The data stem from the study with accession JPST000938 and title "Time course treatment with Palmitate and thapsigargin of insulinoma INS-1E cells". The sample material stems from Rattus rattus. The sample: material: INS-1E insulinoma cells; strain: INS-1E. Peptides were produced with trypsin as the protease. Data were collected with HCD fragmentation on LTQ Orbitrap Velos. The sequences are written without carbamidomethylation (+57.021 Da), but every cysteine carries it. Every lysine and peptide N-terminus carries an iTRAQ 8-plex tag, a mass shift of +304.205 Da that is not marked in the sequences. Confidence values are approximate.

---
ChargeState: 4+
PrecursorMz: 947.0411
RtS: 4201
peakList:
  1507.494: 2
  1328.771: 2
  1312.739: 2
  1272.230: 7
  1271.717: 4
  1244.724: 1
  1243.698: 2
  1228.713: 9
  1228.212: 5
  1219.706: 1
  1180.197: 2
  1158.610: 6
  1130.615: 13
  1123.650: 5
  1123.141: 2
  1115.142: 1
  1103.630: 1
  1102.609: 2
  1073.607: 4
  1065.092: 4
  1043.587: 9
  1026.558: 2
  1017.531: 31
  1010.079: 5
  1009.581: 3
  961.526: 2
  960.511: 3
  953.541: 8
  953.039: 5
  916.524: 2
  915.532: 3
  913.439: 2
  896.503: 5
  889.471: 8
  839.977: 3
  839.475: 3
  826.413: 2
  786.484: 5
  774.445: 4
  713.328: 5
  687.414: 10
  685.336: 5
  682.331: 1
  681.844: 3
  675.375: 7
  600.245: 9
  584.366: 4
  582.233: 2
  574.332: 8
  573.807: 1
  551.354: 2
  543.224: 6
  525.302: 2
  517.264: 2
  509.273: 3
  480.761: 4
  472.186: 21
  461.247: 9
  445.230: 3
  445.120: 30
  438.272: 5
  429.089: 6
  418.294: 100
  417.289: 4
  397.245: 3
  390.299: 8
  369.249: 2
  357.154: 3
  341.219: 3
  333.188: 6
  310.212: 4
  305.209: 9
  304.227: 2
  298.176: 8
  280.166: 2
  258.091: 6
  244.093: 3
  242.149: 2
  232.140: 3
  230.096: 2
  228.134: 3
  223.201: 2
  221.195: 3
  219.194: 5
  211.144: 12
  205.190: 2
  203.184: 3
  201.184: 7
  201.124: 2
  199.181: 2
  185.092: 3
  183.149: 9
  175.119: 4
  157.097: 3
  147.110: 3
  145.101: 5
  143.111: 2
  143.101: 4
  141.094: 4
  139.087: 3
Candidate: IPCVDAGLISPLVQLLNSKDQEVLLQTGR
Chance of being right: 99%
Next best: -
PTMs: only the fixed ones
Theoretical neutral mass: 3784.1382 Da
Explained intensity: 76%
Bond coverage: 25 of 28
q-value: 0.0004
Source protein: Rap1 GTPase-GDP dissociation stimulator 1 (Rap1gds1, A0A0G2K1D2)
Location: 83-111
Measured neutral mass: 3784.135 Da
Order not fixed by the main ion series: P2-C3, P11-L12, S18-K19
Labelled peaks: 418.294 = b1, 1017.531 = b7, 472.186 = PCVD internal, 1130.615 = b8, 211.144 = PL internal, 687.414 = y6, 1228.713 = y19^2 13C, 305.209 = whole tag, 461.247 = y4, 183.149 = PL-CO internal, 600.245 = PCVDAG internal, 1043.587 = y9, 574.332 = y5, 390.299 = a1, 298.176 = ISP internal, 889.471 = b5, 953.541 = y14^2 13C, 675.375 = b3, 1272.230 = y20^2 13C, 258.091 = PC internal, 333.188 = y3, 1158.610 = y10, 543.224 = PCVDA internal, 896.503 = y13^2, 1010.079 = y15^2 13C, 1228.212 = y19^2, 438.272 = PLVQ internal, 953.039 = y14^2, 786.484 = y7, 774.445 = b4, 310.212 = PLV internal, 1065.092 = y16-NH3^2, 1073.607 = y16^2, 1271.717 = y20^2, 175.119 = y1, 397.245 = SPLV internal, 1009.581 = y15^2, 228.134 = VQ internal, 839.977 = y12^2 13C, 357.154 = PCV internal, 915.532 = y8, 960.511 = b6, 244.093 = DQ internal, 839.475 = y12^2, 341.219 = LVQ internal, 232.140 = y2, 185.092 = SP internal, 157.097 = SP-CO internal, 551.354 = PLVQL internal, 1026.558 = y9-NH3, 230.096 = PC-CO internal, 201.124 = IS internal, 1102.609 = a8, 1123.141 = y17^2, 1243.698 = b9, 916.524 = y8 13C, 280.166 = ISP-H2O internal, 242.149 = QL internal, 1312.739 = b10-H2O, 961.526 = b6 13C, 1103.630 = a8 13C, 1219.706 = y19-NH3^2